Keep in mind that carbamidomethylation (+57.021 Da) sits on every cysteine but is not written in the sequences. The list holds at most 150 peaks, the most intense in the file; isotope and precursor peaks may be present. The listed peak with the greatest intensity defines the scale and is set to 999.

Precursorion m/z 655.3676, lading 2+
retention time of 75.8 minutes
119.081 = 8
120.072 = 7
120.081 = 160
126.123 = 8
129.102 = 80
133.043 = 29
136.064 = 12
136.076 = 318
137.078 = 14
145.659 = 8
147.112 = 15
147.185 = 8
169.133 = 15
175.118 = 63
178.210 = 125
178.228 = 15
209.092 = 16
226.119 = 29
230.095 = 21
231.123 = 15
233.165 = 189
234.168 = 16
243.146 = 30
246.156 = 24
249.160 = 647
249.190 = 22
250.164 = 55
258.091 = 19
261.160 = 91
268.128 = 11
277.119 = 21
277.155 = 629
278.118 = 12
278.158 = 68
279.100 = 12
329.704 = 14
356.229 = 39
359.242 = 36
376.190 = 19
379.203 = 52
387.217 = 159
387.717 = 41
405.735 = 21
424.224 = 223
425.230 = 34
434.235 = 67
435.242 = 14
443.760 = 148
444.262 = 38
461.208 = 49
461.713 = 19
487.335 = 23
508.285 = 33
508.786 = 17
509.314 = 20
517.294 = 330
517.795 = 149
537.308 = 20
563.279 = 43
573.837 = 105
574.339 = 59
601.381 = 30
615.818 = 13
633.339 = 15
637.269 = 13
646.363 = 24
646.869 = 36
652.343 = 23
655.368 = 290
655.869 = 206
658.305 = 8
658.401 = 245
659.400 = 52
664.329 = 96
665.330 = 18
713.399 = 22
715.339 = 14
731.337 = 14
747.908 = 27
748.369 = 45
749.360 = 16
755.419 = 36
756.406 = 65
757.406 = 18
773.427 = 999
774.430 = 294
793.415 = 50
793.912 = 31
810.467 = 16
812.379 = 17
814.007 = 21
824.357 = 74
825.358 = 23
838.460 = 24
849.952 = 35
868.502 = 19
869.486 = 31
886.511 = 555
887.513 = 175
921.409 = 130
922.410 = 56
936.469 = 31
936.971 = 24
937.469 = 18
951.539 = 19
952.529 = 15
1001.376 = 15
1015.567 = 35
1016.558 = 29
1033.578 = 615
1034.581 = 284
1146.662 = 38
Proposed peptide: YLFLN[Deamidated]GNKLAR, probability 99%
Molecular formula: C61H96N16O16
Calculated monoisotopic mass: 1308.7190 Da
Share of listed intensity explained: 81%
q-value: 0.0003
Fragment annotation: 773.43 -> y7, 249.16 -> a2, 277.16 -> b2, 1033.58 -> y9, 886.51 -> y8, 517.29 -> y9 2+, 136.08 -> immonium Y, 774.43 -> y7 iso1, 655.37 -> parent 2+, 1034.58 -> y9 iso1, 658.40 -> y6, 424.22 -> b3, 655.87 -> parent 2+ iso1, 233.17 -> internal LF-CO, 887.51 -> y8 iso1, 120.08 -> immonium F, 387.22 -> y7 2+, 517.80 -> y9 2+ iso1, 443.76 -> y8 2+, 573.84 -> y10 2+, 261.16 -> internal LF, 278.16 -> b2 iso1, 756.41 -> y7-NH3, 175.12 -> y1, 574.34 -> y10 2+ iso1, 250.16 -> a2 iso1, 659.40 -> y6 iso1, 387.72 -> y7 2+ iso1, 356.23 -> internal NKL, 444.26 -> y8 2+ iso1, 1146.66 -> y10, 646.87 -> parent-H2O 2+ iso1, 359.24 -> y3, 425.23 -> b3 iso1, 869.49 -> y8-NH3, 601.38 -> y5, 243.15 -> internal NK, 1016.56 -> y9-NH3, 246.16 -> y2, 646.36 -> parent-H2O 2+, 487.34 -> y4, 509.31 -> a4, 537.31 -> b4, 376.19 -> internal FLN[Deamidated], 757.41 -> y7-NH3 iso1, 234.17 -> internal LF-CO iso1, 137.08 -> immonium Y iso1, 329.70 -> y6 2+

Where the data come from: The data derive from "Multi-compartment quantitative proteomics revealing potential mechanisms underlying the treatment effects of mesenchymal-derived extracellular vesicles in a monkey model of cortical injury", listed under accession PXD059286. The sample originates from Macaca mulatta. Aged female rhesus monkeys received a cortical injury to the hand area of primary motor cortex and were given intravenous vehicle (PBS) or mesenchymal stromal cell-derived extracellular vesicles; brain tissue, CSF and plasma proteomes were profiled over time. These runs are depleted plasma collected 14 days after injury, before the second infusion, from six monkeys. The sample: material: depleted plasma; health: cortical injury of primary motor cortex; time: 14 days after injury (before second infusion). The digestion used trypsin. The spectra come from Orbitrap Fusion Lumos, and fragmentation was by HCD.